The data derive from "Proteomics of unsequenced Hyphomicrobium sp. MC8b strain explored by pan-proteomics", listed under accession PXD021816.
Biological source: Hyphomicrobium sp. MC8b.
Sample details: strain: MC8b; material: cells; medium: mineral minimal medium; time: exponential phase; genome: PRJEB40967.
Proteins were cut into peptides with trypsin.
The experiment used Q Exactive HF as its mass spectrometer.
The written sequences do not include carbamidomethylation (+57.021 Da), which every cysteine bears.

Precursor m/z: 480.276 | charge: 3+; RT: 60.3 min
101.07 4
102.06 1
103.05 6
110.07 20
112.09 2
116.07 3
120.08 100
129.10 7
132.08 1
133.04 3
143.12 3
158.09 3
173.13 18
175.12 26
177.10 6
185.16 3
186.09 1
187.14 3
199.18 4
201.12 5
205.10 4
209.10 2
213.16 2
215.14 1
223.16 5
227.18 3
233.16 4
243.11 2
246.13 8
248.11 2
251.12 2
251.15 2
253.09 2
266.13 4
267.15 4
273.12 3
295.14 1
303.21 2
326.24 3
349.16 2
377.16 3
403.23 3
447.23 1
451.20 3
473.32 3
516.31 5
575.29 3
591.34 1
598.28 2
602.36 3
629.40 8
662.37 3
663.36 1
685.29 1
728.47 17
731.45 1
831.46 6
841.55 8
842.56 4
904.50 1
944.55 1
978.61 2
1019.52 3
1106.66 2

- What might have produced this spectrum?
  1. FGQGAHIVLLIDR 99%

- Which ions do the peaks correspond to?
  y1 = 175.12, y3 = 403.23, y4 = 516.31, y5 = 629.40, y6 = 728.47, y7 = 841.55, y8 = 978.61, y10 = 1106.66, b2 = 205.10, b6 = 598.28, y1-NH3 = 158.09, y2-NH3 = 273.12, a2 = 177.10, internal-IV-CO = 185.16, internal-GQ = 186.09, internal-LL-CO = 199.18, internal-AH = 209.10, internal-IV = 213.16, internal-HI-CO = 223.16, internal-LL = 227.18, internal-GQG = 243.11, internal-HI = 251.15, internal-GAH = 266.13, internal-IVL = 326.24, immonium Q = 101.07, immonium H = 110.07, immonium R-NH3 = 112.09, immonium F = 120.08